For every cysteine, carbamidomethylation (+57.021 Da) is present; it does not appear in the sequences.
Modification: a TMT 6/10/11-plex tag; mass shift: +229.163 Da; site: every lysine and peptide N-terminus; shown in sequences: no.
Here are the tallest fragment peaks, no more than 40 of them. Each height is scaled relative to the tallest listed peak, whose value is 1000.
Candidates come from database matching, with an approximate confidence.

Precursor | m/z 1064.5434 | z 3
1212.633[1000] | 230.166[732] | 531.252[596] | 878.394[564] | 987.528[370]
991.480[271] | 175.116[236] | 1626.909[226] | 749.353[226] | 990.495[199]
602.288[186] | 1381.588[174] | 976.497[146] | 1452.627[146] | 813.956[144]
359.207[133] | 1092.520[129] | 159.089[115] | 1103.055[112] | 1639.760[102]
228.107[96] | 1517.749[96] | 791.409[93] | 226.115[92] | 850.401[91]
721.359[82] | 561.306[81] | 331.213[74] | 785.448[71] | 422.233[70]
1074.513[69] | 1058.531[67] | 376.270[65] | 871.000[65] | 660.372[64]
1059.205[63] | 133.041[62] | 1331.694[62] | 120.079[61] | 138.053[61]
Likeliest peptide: EGDAFELTCEAIGKPQPVMVTWVR 0.99
Calculated monoisotopic mass: 3190.6561 Da
Precursor error: -14.9 ppm
Bonds covered: 17 of 23
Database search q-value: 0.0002
Protein: Cell adhesion molecule 1 (Cadm1, Q8R5M8)
Species: Mus musculus
Peak labels: 120.079 is imm. F | 133.041 is imm. C(cam) | 159.089 is imm. W | 175.116 is y1 | 226.115 is internal PQ | 230.166 is tag ion | 331.213 is a1 | 359.207 is b1 | 422.233 is internal PQPV | 531.252 is b3 | 561.306 is y4 | 602.288 is b4 | 660.372 is y5 | 721.359 is a5 | 749.353 is b5 | 785.448 is y11++ | 791.409 is y6 | 813.956 is y12++ | 850.401 is a6 | 878.394 is b6 | 987.528 is y8 | 990.495 is b14++ | 991.480 is b7 | 1058.531 is precursor-H2O+++ | 1074.513 is b8-H2O | 1092.520 is b8 | 1103.055 is b16++ | 1212.633 is y10 | 1381.588 is b10 | 1452.627 is b11 | 1626.909 is y12

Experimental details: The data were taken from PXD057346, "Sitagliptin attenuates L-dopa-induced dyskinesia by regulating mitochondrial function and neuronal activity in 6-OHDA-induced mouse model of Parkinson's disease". Source organism: Mus musculus. Experimental condition: run type: fraction series; material: striatum; mixed conditions: vehicle + L-dopa and sitagliptin + L-dopa; fraction: fraction 05. Proteins were subjected to digestion with trypsin. Which instrument and fragmentation? Orbitrap Exploris 240 and HCD.